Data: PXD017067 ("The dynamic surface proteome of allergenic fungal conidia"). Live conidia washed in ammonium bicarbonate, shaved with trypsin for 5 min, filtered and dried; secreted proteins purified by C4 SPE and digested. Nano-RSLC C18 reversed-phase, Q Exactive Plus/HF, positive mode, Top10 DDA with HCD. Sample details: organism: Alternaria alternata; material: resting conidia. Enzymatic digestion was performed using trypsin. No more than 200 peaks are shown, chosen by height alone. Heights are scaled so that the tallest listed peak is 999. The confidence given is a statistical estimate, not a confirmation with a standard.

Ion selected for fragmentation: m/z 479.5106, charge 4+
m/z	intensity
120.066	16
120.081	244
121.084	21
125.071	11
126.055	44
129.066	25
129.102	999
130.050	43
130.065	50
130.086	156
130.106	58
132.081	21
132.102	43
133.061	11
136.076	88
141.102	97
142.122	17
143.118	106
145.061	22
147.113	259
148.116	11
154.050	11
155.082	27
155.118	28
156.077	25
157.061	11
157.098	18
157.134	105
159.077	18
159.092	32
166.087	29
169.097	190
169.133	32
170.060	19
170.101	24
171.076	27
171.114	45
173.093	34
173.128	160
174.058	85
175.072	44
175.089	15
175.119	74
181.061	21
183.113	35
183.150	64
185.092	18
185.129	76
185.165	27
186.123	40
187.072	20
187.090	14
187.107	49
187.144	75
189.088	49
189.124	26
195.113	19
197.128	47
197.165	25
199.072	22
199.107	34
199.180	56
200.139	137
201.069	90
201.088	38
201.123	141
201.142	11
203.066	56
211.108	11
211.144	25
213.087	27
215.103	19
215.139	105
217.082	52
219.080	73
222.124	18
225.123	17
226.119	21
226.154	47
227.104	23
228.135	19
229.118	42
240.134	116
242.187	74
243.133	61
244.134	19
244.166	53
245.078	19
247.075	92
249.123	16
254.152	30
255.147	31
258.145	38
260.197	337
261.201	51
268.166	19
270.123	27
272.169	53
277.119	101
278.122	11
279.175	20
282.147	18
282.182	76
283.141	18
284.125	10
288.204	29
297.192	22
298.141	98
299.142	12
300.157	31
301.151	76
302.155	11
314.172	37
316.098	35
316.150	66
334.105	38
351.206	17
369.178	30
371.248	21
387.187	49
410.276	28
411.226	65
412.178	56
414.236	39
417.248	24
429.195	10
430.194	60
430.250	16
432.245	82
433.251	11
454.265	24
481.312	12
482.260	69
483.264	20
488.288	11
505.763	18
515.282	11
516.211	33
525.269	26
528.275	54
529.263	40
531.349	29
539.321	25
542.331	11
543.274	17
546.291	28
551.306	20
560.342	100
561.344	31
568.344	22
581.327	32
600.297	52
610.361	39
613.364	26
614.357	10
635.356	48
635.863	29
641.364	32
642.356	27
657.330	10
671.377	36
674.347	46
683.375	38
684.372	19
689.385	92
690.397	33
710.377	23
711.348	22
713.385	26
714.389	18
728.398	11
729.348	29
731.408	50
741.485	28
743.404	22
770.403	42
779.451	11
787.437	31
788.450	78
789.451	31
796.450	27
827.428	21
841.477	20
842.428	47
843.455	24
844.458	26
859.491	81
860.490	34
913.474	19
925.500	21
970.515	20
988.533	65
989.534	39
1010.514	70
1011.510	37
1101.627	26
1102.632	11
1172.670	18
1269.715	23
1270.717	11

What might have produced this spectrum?
MDSLAKPAIEAVEKGDIK
Confidence in the match: 99%

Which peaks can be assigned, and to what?
129.102 y1-H2O, 130.086 y1-NH3, 147.113 y1, 148.116 y1 M+1, 219.080 a2, 242.187 y2-H2O, 247.075 b2, 260.197 y2, 261.201 y2 M+1, 282.147 internal EAV-H2O, 282.182 internal PAI, 297.192 internal AKP, 298.141 internal DSL-H2O, 299.142 internal DSL-H2O M+1, 300.157 internal EAV, 301.151 internal KGD, 302.155 internal KGD M+1, 314.172 internal AIE, 316.098 b3-H2O, 316.150 internal DSL, 334.105 b3, 387.187 internal DSLA, 410.276 internal LAKP, 411.226 internal PAIE, 414.236 y4-H2O, 429.195 internal EAVE, 430.194 internal EKGD, 430.250 y8 2+, 432.245 y4, 433.251 y4 M+1, 482.260 internal PAIEA, 483.264 internal PAIEA M+1, 542.331 y5-H2O, 551.306 y10 2+, 560.342 y5, 561.344 y5 M+1, 581.327 internal PAIEAV, 635.356 y12 2+, 635.863 y12 2+ M+1, 671.377 y6-H2O, 689.385 y6, 690.397 y13-H2O 2+, 788.450 y7, 789.451 y7 M+1, 841.477 y8-H2O, 859.491 y8, 860.490 y8 M+1, 970.515 y9-H2O, 988.533 y9, 989.534 y9 M+1, 1101.627 y10, 1102.632 y10 M+1, 1269.715 y12, 1270.717 y12 M+1

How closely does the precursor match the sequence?
The computed m/z is 479.5106; the error is therefore 0.0 ppm.